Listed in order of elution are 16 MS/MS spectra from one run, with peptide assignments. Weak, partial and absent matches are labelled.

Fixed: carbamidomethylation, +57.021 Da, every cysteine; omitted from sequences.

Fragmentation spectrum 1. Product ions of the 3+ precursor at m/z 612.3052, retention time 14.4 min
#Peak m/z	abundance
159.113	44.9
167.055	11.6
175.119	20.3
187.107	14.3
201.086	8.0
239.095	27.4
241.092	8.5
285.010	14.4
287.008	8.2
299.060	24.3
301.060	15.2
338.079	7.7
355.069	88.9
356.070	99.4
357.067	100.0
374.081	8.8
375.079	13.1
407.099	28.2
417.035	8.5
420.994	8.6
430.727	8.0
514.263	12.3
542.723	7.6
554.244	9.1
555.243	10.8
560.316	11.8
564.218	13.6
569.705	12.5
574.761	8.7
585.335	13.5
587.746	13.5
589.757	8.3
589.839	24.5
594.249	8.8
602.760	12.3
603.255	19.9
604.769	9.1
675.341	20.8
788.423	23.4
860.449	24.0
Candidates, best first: {"SVENIETTTPNSDATKK": "60%"}
Marked peaks: 159.113 a2, 187.107 b2, 430.727 y8^2, 860.449 y8

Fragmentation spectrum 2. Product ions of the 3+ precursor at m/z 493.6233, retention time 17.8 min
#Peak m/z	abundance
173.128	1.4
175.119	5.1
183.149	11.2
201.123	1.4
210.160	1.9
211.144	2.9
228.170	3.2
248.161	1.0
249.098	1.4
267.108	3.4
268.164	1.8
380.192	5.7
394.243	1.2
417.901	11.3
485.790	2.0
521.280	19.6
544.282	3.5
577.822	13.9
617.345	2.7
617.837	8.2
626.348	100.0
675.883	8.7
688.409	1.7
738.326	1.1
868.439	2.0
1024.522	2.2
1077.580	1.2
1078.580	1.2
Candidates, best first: {"KVPLGVNARPSANR": "90%"}
PTMs: none | Chemical formula: C63H111N23O18 | Calculated mass: 1477.8477 Da | Backbone bonds with an ion: 6 of 13 | Order taken from the database: G5-R9, P10-N13
Marked peaks: 175.119 y1, 210.160 b2-H2O, 211.144 b2-NH3, 228.170 b2, 268.164 int(PLG), 417.901 y12^3, 521.280 y10^2, 544.282 y5, 577.822 y11^2, 617.345 y12-H2O^2, 617.837 y12-NH3^2, 626.348 y12^2, 675.883 y13^2, 868.439 y8-NH3, 1024.522 y10-NH3

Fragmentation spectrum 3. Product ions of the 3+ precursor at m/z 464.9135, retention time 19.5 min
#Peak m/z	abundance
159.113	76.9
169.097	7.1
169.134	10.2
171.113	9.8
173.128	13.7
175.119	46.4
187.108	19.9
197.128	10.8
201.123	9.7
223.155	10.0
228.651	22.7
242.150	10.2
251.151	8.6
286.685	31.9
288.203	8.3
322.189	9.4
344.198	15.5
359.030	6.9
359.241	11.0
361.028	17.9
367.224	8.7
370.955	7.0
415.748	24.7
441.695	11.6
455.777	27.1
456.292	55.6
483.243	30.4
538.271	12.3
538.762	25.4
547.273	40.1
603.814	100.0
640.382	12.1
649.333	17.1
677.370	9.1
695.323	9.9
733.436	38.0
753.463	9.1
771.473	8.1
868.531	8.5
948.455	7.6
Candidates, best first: {"SVIQYDDIRQR": "99%"}
PTMs: none | Chemical formula: C59H97N19O20 | Calculated mass: 1391.7157 Da | Backbone bonds with an ion: 6 of 10 | Order taken from the database: S1-V2, Y5-D6, I8-Q10
Marked peaks: 159.113 a2, 169.097 b2-H2O, 175.119 y1, 187.108 b2, 242.150 int(IQ), 286.685 y4^2, 344.198 y5^2, 483.243 y7^2, 538.271 y8-H2O^2, 538.762 y8-NH3^2, 547.273 y8^2, 603.814 y9^2, 948.455 y7-NH3

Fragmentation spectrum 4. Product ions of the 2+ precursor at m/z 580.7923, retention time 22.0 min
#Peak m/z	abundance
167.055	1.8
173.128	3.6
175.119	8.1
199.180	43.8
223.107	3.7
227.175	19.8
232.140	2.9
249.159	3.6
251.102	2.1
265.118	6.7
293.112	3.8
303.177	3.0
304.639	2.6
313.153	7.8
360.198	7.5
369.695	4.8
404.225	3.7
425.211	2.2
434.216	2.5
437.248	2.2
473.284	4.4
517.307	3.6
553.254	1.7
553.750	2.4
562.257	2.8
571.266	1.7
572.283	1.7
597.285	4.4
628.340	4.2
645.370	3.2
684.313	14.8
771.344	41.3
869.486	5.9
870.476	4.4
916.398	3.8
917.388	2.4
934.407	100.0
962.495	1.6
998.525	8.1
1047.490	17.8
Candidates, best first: {"ILYSSCYVR": "99%"}
PTMs: only the fixed ones | Chemical formula: C52H81N13O15S | Calculated mass: 1159.5696 Da | Backbone bonds with an ion: 7 of 8 | Order taken from the database: Y7-V8
Marked peaks: 175.119 y1, 199.180 a2, 223.107 int(YS-CO), 227.175 b2, 251.102 int(YS), 437.248 y3, 572.283 prec-NH3^2, 597.285 y4, 684.313 y5, 771.344 y6, 916.398 y7-H2O, 917.388 y7-NH3, 934.407 y7, 1047.490 y8

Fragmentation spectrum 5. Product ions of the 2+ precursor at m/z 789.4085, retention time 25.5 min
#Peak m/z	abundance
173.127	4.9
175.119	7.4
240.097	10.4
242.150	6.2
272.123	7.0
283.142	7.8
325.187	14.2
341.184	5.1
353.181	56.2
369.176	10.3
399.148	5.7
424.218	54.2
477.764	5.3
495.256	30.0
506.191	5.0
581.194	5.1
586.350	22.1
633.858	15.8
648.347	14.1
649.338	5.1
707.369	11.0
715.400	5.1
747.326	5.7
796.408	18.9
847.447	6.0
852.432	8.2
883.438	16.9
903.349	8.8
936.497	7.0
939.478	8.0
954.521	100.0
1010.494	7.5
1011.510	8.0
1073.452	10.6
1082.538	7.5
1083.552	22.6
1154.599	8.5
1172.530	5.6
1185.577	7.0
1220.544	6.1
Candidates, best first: {"(-17.03)-QQIAAEPAAEPVAATK": "90%"}
PTMs: cyclisation to pyroglutamate on the N-terminus | Chemical formula: C69H112N18O24 | Calculated mass: 1576.8097 Da | Backbone bonds with an ion: 7 of 15 | Order taken from the database: Q1-Q2, P7-A9, P11-K16
Marked peaks: 240.097 b2, 242.150 int(QI), 272.123 int(AAE), 325.187 a3, 353.181 b3, 369.176 int(AAEP), 424.218 b4, 477.764 y10^2, 495.256 b5, 586.350 y6, 715.400 y7, 954.521 y10, 1154.599 y12

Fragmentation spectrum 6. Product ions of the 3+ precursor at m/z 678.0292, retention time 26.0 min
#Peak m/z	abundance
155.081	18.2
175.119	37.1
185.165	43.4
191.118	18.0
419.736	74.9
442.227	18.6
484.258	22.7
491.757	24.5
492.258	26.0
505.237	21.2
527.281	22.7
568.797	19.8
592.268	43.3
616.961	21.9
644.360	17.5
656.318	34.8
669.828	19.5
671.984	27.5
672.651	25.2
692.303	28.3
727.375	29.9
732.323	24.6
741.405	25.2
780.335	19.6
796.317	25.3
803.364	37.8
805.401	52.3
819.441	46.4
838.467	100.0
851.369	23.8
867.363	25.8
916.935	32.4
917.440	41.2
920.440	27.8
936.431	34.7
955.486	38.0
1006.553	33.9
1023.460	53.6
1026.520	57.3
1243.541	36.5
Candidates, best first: {"ERLAQEVEAPAPPPISAEK": "90%"}
PTMs: none | Chemical formula: C89H146N24O30 | Calculated mass: 2031.0637 Da | Backbone bonds with an ion: 6 of 18 | Order taken from the database: E1-E6, V7-E8, P10-A11, P14-K19
Marked peaks: 191.118 b3-H2O^2, 419.736 y8^2, 442.227 int(LAQE), 644.360 y6, 727.375 b6, 741.405 y7, 838.467 y8, 955.486 b8, 1006.553 y10, 1026.520 b9

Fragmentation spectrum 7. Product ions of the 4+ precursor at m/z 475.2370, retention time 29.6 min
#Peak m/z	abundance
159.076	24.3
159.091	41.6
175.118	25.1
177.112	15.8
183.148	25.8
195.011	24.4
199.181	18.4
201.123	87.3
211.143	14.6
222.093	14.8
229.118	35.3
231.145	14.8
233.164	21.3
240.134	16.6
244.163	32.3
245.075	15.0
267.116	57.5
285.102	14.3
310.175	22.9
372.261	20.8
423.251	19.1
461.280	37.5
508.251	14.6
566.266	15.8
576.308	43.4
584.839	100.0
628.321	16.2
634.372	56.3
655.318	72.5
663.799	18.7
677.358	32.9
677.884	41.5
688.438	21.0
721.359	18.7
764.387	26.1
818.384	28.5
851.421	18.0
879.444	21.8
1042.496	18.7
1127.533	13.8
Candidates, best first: {"VEDLWKEFSSTDSARK": "99%"}
PTMs: none | Chemical formula: C83H128N22O29 | Calculated mass: 1896.9218 Da | Backbone bonds with an ion: 9 of 15 | Order taken from the database: V1-E2, D3-L4, E7-F8, S13-K16
Marked peaks: 159.091 W immonium, 201.123 a2, 229.118 b2, 231.145 y4^2, 461.280 y4, 576.308 y5, 628.321 y11^2, 677.358 y6, 721.359 y12^2, 764.387 y7, 851.421 y8, 1127.533 y10

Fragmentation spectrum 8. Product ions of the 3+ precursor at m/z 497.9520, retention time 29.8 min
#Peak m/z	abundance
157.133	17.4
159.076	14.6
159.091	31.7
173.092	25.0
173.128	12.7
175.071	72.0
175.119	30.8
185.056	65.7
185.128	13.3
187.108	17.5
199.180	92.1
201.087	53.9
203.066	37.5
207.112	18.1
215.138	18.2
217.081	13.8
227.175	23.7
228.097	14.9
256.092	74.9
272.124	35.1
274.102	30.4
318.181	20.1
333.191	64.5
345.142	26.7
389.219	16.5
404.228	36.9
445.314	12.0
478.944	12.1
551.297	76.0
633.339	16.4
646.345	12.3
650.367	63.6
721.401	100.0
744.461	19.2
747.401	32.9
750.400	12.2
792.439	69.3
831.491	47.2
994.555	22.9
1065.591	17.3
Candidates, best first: {"LIAEAYSAIDKAVK": "90%"}
PTMs: none | Chemical formula: C68H114N16O21 | Calculated mass: 1490.8344 Da | Backbone bonds with an ion: 6 of 13 | Order taken from the database: A3-E4, A8-D10, K11-K14
Marked peaks: 199.180 a2, 227.175 b2, 445.314 y4, 633.339 y12^2, 744.461 y7, 831.491 y8, 994.555 y9, 1065.591 y10

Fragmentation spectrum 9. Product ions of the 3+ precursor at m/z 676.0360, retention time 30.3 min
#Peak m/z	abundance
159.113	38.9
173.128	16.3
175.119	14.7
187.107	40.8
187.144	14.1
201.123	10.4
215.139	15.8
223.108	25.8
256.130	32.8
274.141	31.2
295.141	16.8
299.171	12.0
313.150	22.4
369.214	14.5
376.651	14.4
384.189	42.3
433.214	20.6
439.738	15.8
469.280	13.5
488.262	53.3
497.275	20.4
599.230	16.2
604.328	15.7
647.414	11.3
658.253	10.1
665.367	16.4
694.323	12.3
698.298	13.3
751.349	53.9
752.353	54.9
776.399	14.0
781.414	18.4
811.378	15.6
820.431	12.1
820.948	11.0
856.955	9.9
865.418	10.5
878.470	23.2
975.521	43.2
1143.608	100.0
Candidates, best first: {"SVSLPSQALPAPPPGHMAIR": "90%"}
PTMs: none | Chemical formula: C90H148N26O25S | Calculated mass: 2025.0830 Da | Backbone bonds with an ion: 8 of 19 | Order taken from the database: S1-V2, P5-L9, P10-A11, P14-I19
Marked peaks: 159.113 a2, 173.128 int(SL-CO), 175.119 y1, 187.107 b2, 201.123 int(SL), 256.130 b3-H2O, 274.141 b3, 295.141 int(PSQ-H2O), 313.150 int(PSQ), 369.214 b4-H2O, 384.189 int(PSQA), 439.738 y8^2, 488.262 y9^2, 497.275 int(PSQAL), 781.414 y7, 820.431 y16^2, 878.470 y8, 975.521 y9, 1143.608 y11

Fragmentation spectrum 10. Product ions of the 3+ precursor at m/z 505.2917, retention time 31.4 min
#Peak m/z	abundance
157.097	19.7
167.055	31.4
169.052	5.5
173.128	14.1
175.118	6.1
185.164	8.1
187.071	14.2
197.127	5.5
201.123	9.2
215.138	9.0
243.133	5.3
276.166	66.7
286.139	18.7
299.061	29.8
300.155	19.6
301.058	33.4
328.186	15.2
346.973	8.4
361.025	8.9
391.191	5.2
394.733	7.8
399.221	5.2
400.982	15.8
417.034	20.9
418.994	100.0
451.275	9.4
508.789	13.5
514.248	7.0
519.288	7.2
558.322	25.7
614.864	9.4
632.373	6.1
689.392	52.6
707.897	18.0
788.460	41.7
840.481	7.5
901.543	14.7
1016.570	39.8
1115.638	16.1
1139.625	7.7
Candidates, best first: {"VGEIVDIVGLKDTR": "99%"}
PTMs: none | Chemical formula: C66H116N18O22 | Calculated mass: 1512.8512 Da | Backbone bonds with an ion: 13 of 13 | Order taken from the database: none
Marked peaks: 157.097 b2, 175.118 y1, 187.071 int(GE), 215.138 int(EI-CO), 243.133 int(EI), 276.166 y2, 286.139 b3, 300.155 int(GEI), 328.186 int(IVD), 391.191 y3, 394.733 y7^2, 399.221 b4, 451.275 y8^2, 508.789 y9^2, 519.288 y4, 558.322 y10^2, 614.864 y11^2, 632.373 y5, 689.392 y6, 707.897 y13^2, 788.460 y7, 901.543 y8, 1016.570 y9, 1115.638 y10

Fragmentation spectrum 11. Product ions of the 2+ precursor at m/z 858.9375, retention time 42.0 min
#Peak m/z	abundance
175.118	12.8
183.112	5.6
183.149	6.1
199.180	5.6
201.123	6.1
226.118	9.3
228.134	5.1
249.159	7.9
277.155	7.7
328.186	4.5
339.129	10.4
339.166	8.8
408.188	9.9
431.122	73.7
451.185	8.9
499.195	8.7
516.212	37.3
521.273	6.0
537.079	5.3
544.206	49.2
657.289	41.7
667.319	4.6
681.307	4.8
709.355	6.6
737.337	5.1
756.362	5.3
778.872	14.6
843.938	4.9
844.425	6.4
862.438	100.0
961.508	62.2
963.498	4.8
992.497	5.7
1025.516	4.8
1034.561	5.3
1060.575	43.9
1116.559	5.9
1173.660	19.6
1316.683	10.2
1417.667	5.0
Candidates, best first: {"(-17.03)-QGDM(+15.99)LLVVPEGYAAVR": "90%"}
PTMs: cyclisation to pyroglutamate on the N-terminus and oxidation on M4 | Chemical formula: C76H121N19O24S | Calculated mass: 1715.8553 Da | Backbone bonds with an ion: 6 of 15 | Order taken from the database: Q1-M4, P9-V15
Marked peaks: 175.118 y1, 431.122 b4, 516.212 a5, 544.206 b5, 657.289 b6, 756.362 b7, 844.425 y8-H2O, 862.438 y8, 961.508 y9, 1060.575 y10, 1173.660 y11

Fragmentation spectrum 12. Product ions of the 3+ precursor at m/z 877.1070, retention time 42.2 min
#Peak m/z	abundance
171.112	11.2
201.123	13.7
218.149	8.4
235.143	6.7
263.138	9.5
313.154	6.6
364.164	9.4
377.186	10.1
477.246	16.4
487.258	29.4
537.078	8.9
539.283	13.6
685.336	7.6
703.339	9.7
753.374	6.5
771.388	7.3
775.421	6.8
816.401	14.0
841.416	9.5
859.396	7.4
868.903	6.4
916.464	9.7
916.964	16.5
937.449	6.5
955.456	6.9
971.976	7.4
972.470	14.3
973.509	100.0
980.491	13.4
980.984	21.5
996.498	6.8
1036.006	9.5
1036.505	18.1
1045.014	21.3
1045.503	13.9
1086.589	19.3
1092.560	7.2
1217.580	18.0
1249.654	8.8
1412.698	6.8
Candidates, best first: {"VYNPTQSLANEYYIPTNALLCGK": "99%"}
PTMs: only the fixed ones | Chemical formula: C118H181N29O37S | Calculated mass: 2628.2894 Da | Backbone bonds with an ion: 11 of 22 | Order taken from the database: V1-Y2, P4-Q6, S7-N10, P15-T16, N17-L19, C21-K23
Marked peaks: 201.123 int(SL), 235.143 a2, 263.138 b2, 364.164 y3, 377.186 b3, 477.246 y4, 487.258 y9^2, 685.336 b6-H2O, 703.339 b6, 771.388 y13^2, 775.421 y7, 955.456 y17-NH3^2, 973.509 y9, 1086.589 y10, 1217.580 b11, 1249.654 y11, 1412.698 y12

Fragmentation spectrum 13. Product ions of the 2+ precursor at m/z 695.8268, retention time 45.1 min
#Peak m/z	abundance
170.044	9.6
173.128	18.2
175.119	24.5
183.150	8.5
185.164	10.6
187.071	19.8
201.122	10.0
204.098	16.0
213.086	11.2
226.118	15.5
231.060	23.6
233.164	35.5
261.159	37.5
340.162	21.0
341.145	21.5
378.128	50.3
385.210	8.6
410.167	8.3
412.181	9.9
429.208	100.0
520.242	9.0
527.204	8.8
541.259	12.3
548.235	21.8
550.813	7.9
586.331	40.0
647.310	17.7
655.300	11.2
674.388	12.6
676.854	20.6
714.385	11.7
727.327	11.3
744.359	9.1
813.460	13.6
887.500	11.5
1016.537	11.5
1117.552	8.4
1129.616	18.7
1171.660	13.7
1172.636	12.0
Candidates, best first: {"DDFLGVISDPGANA": "90%"}
PTMs: none | Chemical formula: C60H91N15O23 | Calculated mass: 1389.6412 Da | Backbone bonds with an ion: 6 of 13 | Order taken from the database: L4-G5, I7-D9, P10-A12, N13-A14
Marked peaks: 187.071 y2-NH3, 204.098 y2, 226.118 int(PGA), 231.060 b2, 340.162 int(PGAN), 341.145 int(DPGA), 378.128 b3, 412.181 y5-NH3, 429.208 y5, 520.242 a5, 527.204 y6-NH3, 548.235 b5, 647.310 b6, 727.327 y8-NH3, 744.359 y8

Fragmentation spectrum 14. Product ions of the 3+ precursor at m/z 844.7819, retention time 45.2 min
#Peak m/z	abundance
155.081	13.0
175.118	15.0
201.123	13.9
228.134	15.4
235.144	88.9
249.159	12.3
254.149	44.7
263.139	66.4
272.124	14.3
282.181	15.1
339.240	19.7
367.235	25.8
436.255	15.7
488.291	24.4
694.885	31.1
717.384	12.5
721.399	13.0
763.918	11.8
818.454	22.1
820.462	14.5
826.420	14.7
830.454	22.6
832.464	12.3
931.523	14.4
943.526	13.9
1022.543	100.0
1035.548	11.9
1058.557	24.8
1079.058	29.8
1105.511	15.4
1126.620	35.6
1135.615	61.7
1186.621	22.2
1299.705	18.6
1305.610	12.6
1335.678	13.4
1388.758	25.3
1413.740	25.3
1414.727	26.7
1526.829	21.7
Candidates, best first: {"VYLSSDDLLLNLQDLNLDGAGKR": "99%"}
PTMs: none | Chemical formula: C110H182N30O38 | Calculated mass: 2531.3231 Da | Backbone bonds with an ion: 13 of 22 | Order taken from the database: V1-Y2, S5-L8, N16-D18, G19-K22
Marked peaks: 175.118 y1, 201.123 int(LS), 228.134 int(LN), 235.144 a2, 263.139 b2, 488.291 y5, 763.918 y14^2, 820.462 y15^2, 830.454 y8, 943.526 y9, 1035.548 y19^2, 1058.557 y10, 1079.058 y20^2, 1135.615 y21^2, 1186.621 y11, 1299.705 y12, 1413.740 y13, 1526.829 y14

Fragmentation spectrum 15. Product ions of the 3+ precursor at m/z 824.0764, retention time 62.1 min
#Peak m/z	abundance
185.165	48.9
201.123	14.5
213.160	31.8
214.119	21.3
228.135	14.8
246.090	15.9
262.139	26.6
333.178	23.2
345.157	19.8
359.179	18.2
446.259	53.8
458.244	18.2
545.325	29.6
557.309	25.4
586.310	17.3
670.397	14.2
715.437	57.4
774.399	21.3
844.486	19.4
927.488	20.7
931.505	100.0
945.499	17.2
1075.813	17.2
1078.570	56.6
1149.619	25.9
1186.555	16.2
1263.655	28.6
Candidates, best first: {"LVVNMIMGSMMNAFSEGIVLADK": "99%"}
PTMs: none | Chemical formula: C107H180N26O32S4 | Calculated mass: 2469.2140 Da | Backbone bonds with an ion: 14 of 22 | Order taken from the database: L1-V2, V3-M5, M7-S9, G17-I18, D22-K23
Marked peaks: 185.165 a2, 213.160 b2, 214.119 int(VN), 246.090 int(NM), 262.139 y2, 333.178 y3, 345.157 int(VNM), 446.259 y4, 458.244 int(VNMI), 545.325 y5, 557.309 b5, 670.397 b6, 715.437 y7, 844.486 y8, 927.488 b9-H2O, 931.505 y9, 945.499 b9, 1078.570 y10, 1149.619 y11, 1263.655 y12

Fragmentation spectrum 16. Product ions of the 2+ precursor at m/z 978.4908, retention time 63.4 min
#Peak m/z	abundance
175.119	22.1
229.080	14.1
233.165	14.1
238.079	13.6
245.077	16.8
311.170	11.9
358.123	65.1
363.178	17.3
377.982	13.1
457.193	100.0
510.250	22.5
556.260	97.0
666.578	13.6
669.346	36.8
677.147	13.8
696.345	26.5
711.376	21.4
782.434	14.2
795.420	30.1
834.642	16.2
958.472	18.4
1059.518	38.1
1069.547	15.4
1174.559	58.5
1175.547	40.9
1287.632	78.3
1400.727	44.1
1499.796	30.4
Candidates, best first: {"(+42.01)-ADEVVLLDTYVSVFGMR": "99%"}
PTMs: acetylation on the N-terminus | Chemical formula: C88H138N20O28S | Calculated mass: 1954.9710 Da | Backbone bonds with an ion: 13 of 16 | Order taken from the database: A1-D2, S12-V13, G15-M16
Marked peaks: 175.119 y1, 229.080 b2, 245.077 int(DE), 358.123 b3, 363.178 y3, 457.193 b4, 510.250 y4, 556.260 b5, 669.346 b6, 696.345 y6, 782.434 b7, 795.420 y7, 958.472 y8, 1059.518 y9, 1174.559 y10, 1287.632 y11, 1400.727 y12, 1499.796 y13

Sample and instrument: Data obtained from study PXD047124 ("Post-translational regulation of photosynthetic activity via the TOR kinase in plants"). This one is from Nicotiana benthamiana. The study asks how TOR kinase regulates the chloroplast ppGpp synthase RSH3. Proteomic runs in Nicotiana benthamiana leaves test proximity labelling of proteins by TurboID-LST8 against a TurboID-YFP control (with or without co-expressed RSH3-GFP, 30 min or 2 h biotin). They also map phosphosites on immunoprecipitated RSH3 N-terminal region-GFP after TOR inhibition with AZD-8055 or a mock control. Experimental condition: material: leaf. Cleavage enzyme: trypsin. Note that the data were acquired on Q Exactive with HCD fragmentation.